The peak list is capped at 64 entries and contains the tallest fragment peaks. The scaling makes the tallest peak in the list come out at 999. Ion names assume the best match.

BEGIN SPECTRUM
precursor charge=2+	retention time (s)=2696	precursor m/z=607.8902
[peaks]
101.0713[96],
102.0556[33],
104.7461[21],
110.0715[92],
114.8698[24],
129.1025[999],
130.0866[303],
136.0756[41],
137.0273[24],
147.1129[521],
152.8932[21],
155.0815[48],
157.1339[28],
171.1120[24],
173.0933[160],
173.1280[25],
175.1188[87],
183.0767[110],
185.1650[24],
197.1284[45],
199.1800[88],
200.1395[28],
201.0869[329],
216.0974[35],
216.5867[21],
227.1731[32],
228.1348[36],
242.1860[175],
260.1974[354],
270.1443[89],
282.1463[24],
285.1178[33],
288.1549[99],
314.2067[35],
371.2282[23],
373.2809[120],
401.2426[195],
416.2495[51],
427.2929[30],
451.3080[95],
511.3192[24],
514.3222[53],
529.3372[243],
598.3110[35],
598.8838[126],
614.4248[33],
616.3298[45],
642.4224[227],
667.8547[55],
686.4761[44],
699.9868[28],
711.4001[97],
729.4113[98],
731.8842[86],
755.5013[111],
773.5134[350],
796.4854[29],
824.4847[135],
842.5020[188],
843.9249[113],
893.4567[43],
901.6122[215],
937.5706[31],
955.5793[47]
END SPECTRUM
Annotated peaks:
m/z 102.06: a(1)
m/z 129.10: y(1)-H2O
m/z 130.09: y(1)-NH3
m/z 147.11: y(1)
m/z 173.09: a(2)
m/z 183.08: b(2)-H2O
m/z 201.09: b(2)
m/z 242.19: y(2)-H2O
m/z 260.20: y(2)
m/z 270.14: internal-SSL-H2O
m/z 288.15: internal-SSL
m/z 314.21: internal-SLI
m/z 373.28: y(3)
m/z 401.24: internal-SSLI
m/z 416.25: internal-IKSS
m/z 427.29: internal-SLII
m/z 451.31: y(8)++
m/z 598.88: parent-H2O++
m/z 616.33: b(6)
m/z 686.48: y(6)
m/z 711.40: b(7)-H2O
m/z 729.41: b(7)
m/z 755.50: y(7)-H2O
m/z 773.51: y(7)
m/z 824.48: b(8)-H2O
m/z 842.50: b(8)
m/z 901.61: y(8)
m/z 937.57: b(9)-H2O
m/z 955.58: b(9)
Ranking:
- EAIKSSLIILK (confidence 0.99)
PTMs: none | Error: +1.0 ppm | Explained intensity: 73% | Protein's organism: Homo sapiens | Observed mass: 1213.766 Da

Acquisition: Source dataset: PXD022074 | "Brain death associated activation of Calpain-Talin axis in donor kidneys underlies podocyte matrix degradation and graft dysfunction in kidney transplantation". Sample origin: Homo sapiens. Sample details: run type: fraction series; material: kidney cortex biopsy, pooled; fraction: gel slice 19. Proteins were cut into peptides with trypsin. Recorded on Q Exactive HF.